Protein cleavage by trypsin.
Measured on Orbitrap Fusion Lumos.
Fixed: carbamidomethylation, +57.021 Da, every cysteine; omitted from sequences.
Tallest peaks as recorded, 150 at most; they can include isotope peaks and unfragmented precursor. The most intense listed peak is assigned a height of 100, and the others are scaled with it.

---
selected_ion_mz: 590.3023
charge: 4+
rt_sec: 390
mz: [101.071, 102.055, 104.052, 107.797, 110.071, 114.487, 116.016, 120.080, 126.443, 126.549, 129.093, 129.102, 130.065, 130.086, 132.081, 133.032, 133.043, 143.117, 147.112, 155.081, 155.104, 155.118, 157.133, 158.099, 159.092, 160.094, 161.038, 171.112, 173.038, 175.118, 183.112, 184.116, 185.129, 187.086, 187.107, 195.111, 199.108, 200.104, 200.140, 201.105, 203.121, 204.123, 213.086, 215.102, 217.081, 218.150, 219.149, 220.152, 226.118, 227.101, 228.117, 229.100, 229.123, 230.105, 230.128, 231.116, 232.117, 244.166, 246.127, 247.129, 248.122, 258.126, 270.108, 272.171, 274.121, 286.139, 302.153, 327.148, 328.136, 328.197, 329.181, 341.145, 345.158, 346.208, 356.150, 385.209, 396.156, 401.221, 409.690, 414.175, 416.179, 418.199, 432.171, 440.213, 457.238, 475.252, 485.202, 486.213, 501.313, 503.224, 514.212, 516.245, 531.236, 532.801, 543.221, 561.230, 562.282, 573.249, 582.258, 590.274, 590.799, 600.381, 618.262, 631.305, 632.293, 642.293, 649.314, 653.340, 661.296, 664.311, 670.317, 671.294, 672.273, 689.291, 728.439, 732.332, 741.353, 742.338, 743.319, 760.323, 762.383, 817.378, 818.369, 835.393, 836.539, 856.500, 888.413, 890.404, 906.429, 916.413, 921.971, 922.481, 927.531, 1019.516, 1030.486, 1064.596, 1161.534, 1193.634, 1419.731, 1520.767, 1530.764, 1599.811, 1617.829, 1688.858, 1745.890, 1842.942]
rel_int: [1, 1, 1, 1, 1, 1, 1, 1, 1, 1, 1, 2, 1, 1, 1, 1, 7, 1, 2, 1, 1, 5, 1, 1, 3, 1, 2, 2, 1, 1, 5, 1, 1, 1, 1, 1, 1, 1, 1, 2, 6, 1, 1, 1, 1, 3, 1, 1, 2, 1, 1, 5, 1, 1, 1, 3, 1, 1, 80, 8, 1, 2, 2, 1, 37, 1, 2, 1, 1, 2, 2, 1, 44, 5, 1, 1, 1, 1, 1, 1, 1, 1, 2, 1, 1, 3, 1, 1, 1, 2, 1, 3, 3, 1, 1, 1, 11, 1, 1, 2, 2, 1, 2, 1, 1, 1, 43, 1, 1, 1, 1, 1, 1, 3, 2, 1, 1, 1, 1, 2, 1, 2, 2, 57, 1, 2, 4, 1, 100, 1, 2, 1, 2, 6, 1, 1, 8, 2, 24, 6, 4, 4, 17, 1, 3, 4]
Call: MVAVDPGAPTPEEHAQGAVTKPR, almost certain
Formula: C101H164N30O33S; Theoretical neutral mass: 2357.1798 Da; Precursor error: +0.1 ppm; Measured neutral mass: 2357.180 Da
Fragment ions:
y1 175.118
y2 272.171
y4 501.313
y5 600.381
y7 728.439
y8 856.500
y9 927.531
y10 1064.596
y10^2 532.801
y11 1193.634
y13 1419.731
y14 1520.767
y15 1617.829
y16 1688.858
y17 1745.890
y18 1842.942
y18^2 921.971
b2 231.116
b3 302.153
b4 401.221
b5 516.245
b7 670.317
b8 741.353
y15-18 1599.811
a2 203.121
internal-PGA 226.118
internal-DPG 270.108
internal-AVD 286.139
internal-GAVT 329.181
internal-DPGA 341.145
internal-VAVD 385.209
Imm-Q 101.071
Imm-E 102.055
Imm-M 104.052
Imm-H 110.071
a2 iso1 204.123
b2 iso1 232.117